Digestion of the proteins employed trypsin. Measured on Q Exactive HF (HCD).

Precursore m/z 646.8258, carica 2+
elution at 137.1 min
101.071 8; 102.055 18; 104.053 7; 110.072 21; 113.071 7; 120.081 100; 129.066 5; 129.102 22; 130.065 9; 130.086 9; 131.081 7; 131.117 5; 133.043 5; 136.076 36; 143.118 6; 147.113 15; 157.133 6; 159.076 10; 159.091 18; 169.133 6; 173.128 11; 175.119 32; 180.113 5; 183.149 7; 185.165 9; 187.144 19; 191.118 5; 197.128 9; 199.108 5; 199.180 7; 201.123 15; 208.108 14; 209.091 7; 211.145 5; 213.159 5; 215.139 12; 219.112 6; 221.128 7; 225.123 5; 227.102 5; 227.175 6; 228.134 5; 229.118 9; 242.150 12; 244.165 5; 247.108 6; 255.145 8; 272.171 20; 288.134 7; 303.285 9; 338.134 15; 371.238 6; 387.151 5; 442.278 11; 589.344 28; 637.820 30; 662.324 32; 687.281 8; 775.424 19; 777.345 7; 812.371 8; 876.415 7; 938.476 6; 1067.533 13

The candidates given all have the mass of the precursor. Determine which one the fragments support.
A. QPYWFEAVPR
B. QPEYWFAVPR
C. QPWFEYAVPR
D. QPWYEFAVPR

B, which is QPEYWFAVPR. The number of matched b and y ions is 5 for A, 8 for B, 5 for C and 6 for D.

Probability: 0.99
Ion assignments: y1 175.119, y2 272.171, y3 371.238, y4 442.278, y5 589.344, y6 775.424, y7 938.476, y8 1067.533, y2-NH3 255.145, b2-H2O 208.108, b2-NH3 209.091, b3-NH3 338.134, b5-NH3 687.281, a1 101.071, precursor-H2O^2+ 637.820, internal-VP-CO 169.133, internal-FA-CO 191.118, internal-VP 197.128, internal-PE-CO 199.108, internal-FA 219.112, internal-PE 227.102, E immonium 102.055, F immonium 120.081, Y immonium 136.076, W immonium 159.091